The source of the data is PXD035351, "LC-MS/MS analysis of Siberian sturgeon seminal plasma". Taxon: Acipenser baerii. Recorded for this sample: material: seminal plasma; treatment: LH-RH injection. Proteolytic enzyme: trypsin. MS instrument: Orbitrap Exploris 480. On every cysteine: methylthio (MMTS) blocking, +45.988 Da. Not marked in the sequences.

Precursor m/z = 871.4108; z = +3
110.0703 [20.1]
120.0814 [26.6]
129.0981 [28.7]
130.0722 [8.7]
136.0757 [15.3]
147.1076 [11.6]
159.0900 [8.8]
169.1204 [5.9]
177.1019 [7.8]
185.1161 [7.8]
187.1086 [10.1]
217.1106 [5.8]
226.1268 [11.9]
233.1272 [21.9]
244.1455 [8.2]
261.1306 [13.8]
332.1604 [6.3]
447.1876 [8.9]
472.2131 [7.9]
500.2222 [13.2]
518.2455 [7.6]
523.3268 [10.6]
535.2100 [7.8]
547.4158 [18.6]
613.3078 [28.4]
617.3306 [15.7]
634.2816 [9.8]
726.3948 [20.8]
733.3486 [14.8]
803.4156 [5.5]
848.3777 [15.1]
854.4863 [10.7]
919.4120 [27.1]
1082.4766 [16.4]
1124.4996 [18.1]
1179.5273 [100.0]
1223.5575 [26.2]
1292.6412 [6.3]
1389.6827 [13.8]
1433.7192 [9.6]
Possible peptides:
1. DSMSSVKPYEVPIPYADVVNPCR | highly likely
Elemental formula: C114H178N28O36S3 | Monoisotopic mass: 2611.2121 Da | Precursor mass error: -0.6 ppm | Matched intensity: 46% | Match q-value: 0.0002 | From protein: Dipeptidase (EOD39_3077, A0A444TWH6) | Location: 312-334
Fragment annotation: imm(Y) at 136.0757 | internal SV at 187.1086 | internal PYA at 332.1604 | internal PYAD at 447.1876 | y_4 at 535.2100 | y_5 at 634.2816 | y_6 at 733.3486 | y_7 at 848.3777 | y_8 at 919.4120 | y_9 at 1082.4766 | b_10 at 1124.4996 | y_10 at 1179.5273 | b_11 at 1223.5575 | y_12 at 1389.6827